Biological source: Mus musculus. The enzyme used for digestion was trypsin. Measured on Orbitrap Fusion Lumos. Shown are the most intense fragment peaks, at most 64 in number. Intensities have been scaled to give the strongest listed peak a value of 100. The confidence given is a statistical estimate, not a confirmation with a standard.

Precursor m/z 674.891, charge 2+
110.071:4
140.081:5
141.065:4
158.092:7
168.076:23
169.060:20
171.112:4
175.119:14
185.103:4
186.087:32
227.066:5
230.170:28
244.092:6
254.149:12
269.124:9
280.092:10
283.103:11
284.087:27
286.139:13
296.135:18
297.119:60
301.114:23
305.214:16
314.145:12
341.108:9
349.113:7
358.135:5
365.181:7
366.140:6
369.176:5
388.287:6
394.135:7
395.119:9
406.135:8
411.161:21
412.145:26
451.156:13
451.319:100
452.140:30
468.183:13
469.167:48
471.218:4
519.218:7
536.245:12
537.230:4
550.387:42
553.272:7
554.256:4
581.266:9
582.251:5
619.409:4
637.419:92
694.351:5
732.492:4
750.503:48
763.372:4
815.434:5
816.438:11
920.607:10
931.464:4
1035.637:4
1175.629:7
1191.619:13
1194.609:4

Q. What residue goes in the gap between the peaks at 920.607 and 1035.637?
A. The two peaks differ by 115.030; this matches aspartate (D), residue mass 115.027.

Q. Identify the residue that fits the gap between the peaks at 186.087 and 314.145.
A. A difference of 128.058 is observed; it matches glutamine (Q), residue mass 128.059.

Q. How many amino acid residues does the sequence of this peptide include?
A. It contains 10 residues.

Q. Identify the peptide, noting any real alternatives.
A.
- QGQDGLLSVK(tmtpro): 99%

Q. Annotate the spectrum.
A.
451.319	y(1)
637.419	y(3)
297.119	b(3)-NH3
750.503	y(4)
469.167	b(5)-NH3
550.387	y(2)
186.087	b(2)
412.145	b(4)-NH3
301.114	int GQD
168.076	b(2)-H2O
411.161	b(4)-H2O
169.060	b(2)-NH3
296.135	b(3)-H2O
305.214	tag ion
468.183	b(5)-H2O
286.139	int DGL
314.145	b(3)
920.607	y(6)
581.266	b(6)-H2O
158.092	a(2)
244.092	int QD
358.135	int GQDG
582.251	b(6)-NH3
694.351	b(7)-H2O
1035.637	y(7)
732.492	y(4)-H2O
171.112	int GL
619.409	y(3)-H2O

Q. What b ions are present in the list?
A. b2 and b3.

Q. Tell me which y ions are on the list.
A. y1, y2, y3, y4, y6 and y7.

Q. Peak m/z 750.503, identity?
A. m/z 750.503: y(4), the last 4 residues (LSVK), charge 1+.

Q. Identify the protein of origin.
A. Endoplasmic reticulum resident protein 29 (Erp29, P57759), residues 185 to 194.